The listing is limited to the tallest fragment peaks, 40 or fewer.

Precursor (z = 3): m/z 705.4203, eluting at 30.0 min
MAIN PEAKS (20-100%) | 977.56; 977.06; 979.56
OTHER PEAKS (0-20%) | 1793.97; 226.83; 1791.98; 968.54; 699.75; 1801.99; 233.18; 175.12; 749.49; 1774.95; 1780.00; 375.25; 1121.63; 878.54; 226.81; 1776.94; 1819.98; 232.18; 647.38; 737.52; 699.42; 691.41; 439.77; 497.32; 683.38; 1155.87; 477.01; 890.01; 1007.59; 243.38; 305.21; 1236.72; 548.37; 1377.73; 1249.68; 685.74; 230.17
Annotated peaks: y1 at 175.12; cleaved tag at 305.21; y4^2 at 375.25; y5^2 at 439.77; b3^2 at 497.32; b6^2 at 683.38; parent-H2O^3 at 699.42; parent-NH3^3 at 699.75; b1 at 737.52; y4 at 749.49; y5 at 878.54; y6 at 1007.59; y7 at 1121.63; b5 at 1236.72; y8 at 1249.68; y9 at 1377.73
Assignment: (+304.21)-K(+304.21)QQNEEAAK(+304.21)R [0.90]
PTMs: a TMTpro tag on the N-terminus, a TMTpro tag on K1 and a TMTpro tag on K9
Chemical formula: C72[13C]21H159N21[15N]6O27
Explained intensity: 13%
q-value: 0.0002

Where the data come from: Enzymatic digestion was performed using trypsin. What were the spectra measured on? Orbitrap Fusion Lumos.